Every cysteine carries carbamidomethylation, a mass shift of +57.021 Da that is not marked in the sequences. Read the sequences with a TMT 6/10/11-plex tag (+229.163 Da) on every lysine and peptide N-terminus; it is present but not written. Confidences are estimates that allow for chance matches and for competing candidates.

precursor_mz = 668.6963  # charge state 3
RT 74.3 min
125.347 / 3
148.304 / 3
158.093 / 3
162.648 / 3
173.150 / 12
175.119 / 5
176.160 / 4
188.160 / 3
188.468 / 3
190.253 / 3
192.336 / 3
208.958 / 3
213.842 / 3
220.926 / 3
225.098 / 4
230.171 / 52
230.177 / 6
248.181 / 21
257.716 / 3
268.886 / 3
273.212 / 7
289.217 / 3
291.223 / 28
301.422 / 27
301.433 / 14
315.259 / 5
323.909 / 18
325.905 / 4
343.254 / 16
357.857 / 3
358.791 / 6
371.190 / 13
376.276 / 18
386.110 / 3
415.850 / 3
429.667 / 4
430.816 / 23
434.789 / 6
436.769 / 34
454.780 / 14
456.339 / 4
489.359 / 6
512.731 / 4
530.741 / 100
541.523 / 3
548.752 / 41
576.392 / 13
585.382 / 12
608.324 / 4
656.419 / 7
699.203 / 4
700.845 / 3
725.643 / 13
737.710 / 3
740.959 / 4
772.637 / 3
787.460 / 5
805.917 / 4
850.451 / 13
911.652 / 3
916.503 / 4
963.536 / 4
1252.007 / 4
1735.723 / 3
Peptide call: LLEAMETCNHSLK
Conf.: 0.90
Runners-up: none close
Mods: only the fixed ones; Elemental formula: C80[13C]8H148N20[15N]2O26S2; Calculated mass: 2003.0586 Da; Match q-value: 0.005; From protein: 5'-3' exoribonuclease 1 (Xrn1, P97789); Protein's organism: Mus musculus; Precursor neutral mass: 2003.067 Da; Order not shown by the fragments: T7-H10
Ion assignments: cleaved tag at 230.171, y1 at 376.276, b1 at 343.254, y3 at 576.392, b3 at 585.382, b4 at 656.419, y2 at 489.359, a1 at 315.259, b5 at 787.460, b6 at 916.503, b2 at 456.339

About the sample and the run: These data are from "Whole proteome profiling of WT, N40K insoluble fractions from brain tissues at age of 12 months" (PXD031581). Sampled organism(s): Mus musculus. Recorded for this sample: run type: fraction series; material: hippocampus; time: 12 months of age; extract: RIPA-insoluble fraction (8 M urea, 2% SDS); tmt mix: wild type and N40K transgenic; fraction: 15. Proteins were cut into peptides with trypsin. Instrument and fragmentation method: Q Exactive HF, HCD.